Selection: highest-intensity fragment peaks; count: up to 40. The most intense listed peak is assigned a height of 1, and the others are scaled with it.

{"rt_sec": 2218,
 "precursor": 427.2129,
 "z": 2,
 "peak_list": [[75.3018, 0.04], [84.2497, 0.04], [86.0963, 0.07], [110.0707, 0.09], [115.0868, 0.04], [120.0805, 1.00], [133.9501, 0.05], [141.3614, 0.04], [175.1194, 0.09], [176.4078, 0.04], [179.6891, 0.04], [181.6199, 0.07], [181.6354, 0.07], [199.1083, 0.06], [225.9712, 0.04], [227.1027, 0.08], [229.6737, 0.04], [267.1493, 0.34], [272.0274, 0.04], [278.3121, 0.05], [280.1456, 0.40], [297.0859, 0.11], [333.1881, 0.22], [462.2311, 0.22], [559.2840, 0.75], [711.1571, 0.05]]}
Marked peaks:
| m/z | ion |
|---|---|
| 120.08 | imm(F) |
| 175.12 | y1 |
| 199.11 | int(PE-28) |
| 227.10 | int(PE) |
| 267.15 | a2 |
| 280.15 | y5^2+ |
| 333.19 | y3 |
| 462.23 | y4 |
| 559.28 | y5 |
Proposed peptide: FFPEGTR
Match probability: 0.95
Mods: none
Chemical formula: C40H56N10O11
Theoretical neutral mass: 852.4130 Da
Error: -2.1 ppm
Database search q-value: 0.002
Residues whose order the peaks leave open: G5-T6

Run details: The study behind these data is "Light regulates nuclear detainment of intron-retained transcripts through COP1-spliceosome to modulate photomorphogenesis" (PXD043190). The sample was sourced from Arabidopsis thaliana. The sample: genotype: DCS2 overexpression (YFP tag); treatment: immunoprecipitation bait DCS2 (YFP tag). Proteolysis: trypsin. Which instrument and fragmentation? Orbitrap Fusion and HCD.